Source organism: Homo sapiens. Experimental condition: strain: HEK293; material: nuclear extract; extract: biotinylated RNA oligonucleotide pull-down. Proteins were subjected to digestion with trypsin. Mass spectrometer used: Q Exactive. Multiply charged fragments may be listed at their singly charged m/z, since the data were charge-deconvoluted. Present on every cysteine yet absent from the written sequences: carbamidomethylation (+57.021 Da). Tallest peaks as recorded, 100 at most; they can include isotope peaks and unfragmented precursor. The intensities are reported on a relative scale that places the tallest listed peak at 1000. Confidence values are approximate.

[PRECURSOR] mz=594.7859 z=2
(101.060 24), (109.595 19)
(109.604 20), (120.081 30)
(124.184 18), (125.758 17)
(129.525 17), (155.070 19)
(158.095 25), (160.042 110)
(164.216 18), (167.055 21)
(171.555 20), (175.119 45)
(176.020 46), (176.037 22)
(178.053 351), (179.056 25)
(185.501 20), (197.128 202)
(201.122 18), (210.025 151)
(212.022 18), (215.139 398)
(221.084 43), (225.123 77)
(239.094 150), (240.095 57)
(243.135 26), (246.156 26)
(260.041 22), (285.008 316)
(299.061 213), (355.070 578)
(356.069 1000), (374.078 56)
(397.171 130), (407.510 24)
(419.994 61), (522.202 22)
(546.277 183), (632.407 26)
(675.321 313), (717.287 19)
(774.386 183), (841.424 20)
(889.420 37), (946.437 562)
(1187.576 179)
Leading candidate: EIGDVENWAR (0.99)
Mods: none; Elemental formula: C51H77N15O18; Mass error: +0.1 ppm; Backbone bonds with an ion: 7 of 9; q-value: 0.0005; Protein: Biogenesis of lysosome-related organelles complex 1 subunit 1 (BLOC1S1, P78537); Location: 118-127; Precursor neutral mass: 1187.557 Da; Stretches of unproven order: E1-I2, N7-W8
Fragment matches:
  158.095 y1-NH3
  175.119 y1
  215.139 a2
  225.123 b2-H2O
  243.135 b2
  246.156 y2
  397.171 b4-H2O
  546.277 y4
  675.321 y5
  774.386 y6
  889.420 y7
  946.437 y8